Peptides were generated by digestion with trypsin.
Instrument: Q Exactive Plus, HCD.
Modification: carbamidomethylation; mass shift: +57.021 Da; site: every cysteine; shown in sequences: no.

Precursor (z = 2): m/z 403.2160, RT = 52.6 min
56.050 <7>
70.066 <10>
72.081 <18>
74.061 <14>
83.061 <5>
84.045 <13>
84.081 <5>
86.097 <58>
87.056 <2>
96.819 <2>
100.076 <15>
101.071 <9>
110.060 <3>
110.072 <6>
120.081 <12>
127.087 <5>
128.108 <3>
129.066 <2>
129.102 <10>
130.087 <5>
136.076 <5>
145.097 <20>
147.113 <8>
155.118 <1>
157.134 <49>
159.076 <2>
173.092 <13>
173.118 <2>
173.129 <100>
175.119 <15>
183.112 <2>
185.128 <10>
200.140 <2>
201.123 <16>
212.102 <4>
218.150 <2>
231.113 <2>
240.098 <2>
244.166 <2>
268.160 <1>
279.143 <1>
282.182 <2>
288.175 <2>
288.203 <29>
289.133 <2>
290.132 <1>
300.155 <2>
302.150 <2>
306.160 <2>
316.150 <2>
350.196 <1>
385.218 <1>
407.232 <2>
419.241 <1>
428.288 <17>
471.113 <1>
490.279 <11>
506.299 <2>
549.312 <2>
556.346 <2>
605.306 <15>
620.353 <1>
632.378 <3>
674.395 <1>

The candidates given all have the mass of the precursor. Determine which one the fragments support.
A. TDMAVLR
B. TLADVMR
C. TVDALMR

The peptide is TVDALMR (C).

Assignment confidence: very strong
Marked peaks:
- 72.081: imm. V
- 74.061: a1
- 86.097: imm. L/I
- 157.134: int AL-CO
- 173.129: a2
- 175.119: y1
- 183.112: b2-H2O
- 185.128: int AL
- 201.123: b2
- 289.133: y2-NH3
- 300.155: int DAL
- 306.160: y2
- 316.150: b3
- 419.241: y3
- 490.279: y4
- 605.306: y5